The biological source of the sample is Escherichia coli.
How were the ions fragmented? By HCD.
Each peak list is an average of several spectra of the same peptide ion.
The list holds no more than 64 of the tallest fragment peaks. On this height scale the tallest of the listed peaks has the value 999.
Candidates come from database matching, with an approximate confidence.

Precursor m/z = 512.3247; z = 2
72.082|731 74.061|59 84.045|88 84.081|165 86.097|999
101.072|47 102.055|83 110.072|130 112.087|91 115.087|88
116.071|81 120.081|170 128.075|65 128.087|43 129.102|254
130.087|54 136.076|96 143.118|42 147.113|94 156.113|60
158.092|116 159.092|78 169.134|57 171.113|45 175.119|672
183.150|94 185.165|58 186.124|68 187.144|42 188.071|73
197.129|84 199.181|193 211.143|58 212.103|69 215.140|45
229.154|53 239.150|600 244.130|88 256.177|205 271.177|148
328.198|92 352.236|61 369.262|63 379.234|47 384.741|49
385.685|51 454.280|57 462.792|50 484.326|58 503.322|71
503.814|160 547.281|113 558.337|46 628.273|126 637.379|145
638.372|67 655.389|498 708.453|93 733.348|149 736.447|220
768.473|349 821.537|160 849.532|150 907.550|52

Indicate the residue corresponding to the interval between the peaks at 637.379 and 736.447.
Spacing 99.068 -> valine (V), residue mass 99.068.

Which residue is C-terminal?
R (arginine).

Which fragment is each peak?
72.082 [immonium V], 86.097 [immonium L/I], 112.087 [immonium R-NH3], 158.092 [y1-NH3], 175.119 [y1], 183.150 [int(LP-CO)], 211.143 [int(LP)], 212.103 [int(PN)], 239.150 [b2-NH3], 256.177 [b2], 271.177 [y2-NH3], 328.198 [y6^2], 352.236 [b3-NH3], 369.262 [b3], 384.741 [y7^2], 454.280 [y8-NH3^2], 462.792 [y8^2], 503.322 [parent-H2O^2], 503.814 [parent-NH3^2], 558.337 [y5], 637.379 [b6], 638.372 [b6+i], 655.389 [y6], 708.453 [a7], 736.447 [b7], 768.473 [y7], 821.537 [a8], 849.532 [b8], 907.550 [y8-NH3]

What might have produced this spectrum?
VRLPNGVLR (very strong, 99%)

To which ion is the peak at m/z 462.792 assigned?
m/z 462.792 is assigned as y8^2, that is, the last 8 residues (RLPNGVLR), charge 2+.